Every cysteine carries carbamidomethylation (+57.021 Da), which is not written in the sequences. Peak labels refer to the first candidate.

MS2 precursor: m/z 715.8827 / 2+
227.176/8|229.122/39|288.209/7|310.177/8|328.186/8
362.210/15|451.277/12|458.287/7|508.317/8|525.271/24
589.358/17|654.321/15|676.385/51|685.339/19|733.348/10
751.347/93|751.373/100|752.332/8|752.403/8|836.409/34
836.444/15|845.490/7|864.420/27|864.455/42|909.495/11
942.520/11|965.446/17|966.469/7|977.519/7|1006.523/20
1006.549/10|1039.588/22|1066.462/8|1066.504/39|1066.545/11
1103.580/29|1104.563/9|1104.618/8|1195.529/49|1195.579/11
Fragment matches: 362.210 -> y(3), 909.495 -> y(8), 1006.523 -> y(9), 1103.580 -> y(10), 229.122 -> b(2), 328.186 -> b(3), 845.490 -> y(8)-CH4SO, 1039.588 -> y(10)-CH4SO, 310.177 -> b(3)-H2O
Assignment: EVVPPSIIM[Oxidation]SSQK
Certainty: fairly high
PTMs: oxidation on M9
Bonds covered: 5 of 12
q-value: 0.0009
Protein match: NADH dehydrogenase [ubiquinone] 1 alpha subcomplex subunit 7 (Ndufa7, Q9Z1P6)
Residues: 62-74
Observed mass: 1429.751 Da
Stretches of unproven order: E1-V2, S6-S10, S11-K13

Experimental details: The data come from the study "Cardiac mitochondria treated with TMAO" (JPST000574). Species sampled: Mus musculus. The sample was digested using trypsin. Spectra were acquired on TripleTOF 5600.